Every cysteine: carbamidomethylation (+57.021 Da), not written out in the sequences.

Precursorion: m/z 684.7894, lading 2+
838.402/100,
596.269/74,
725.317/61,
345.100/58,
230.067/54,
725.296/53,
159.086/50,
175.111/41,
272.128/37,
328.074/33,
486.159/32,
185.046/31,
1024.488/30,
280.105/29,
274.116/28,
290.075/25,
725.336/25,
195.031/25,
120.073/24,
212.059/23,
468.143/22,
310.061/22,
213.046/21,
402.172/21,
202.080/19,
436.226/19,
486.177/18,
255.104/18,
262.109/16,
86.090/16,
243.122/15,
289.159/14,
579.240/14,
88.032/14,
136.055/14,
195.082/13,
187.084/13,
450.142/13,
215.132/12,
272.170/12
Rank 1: DNDWIECFNR
Conf.: secure
Monoisotopic mass: 1367.5564 Da
Precursor error: +5.7 ppm
Matched intensity: 19%
Bonds covered: 4 of 9
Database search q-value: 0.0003
Protein match: Nitrate reductase alpha chain (narG, P42175)
Location: 1124-1133
Species: Bacillus subtilis
Neutral mass: 1367.564 Da
Ions assigned: b3 at 345.100; y5 at 725.296; b3-NH3 at 328.074; b2-NH3 at 213.046; a2 at 202.080; y3 at 436.226; y2 at 289.159

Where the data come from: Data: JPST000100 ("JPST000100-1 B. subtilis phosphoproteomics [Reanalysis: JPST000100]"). Source species: Bacillus subtilis. Peptides were produced with trypsin as the protease. The instrument used was TripleTOF 5600.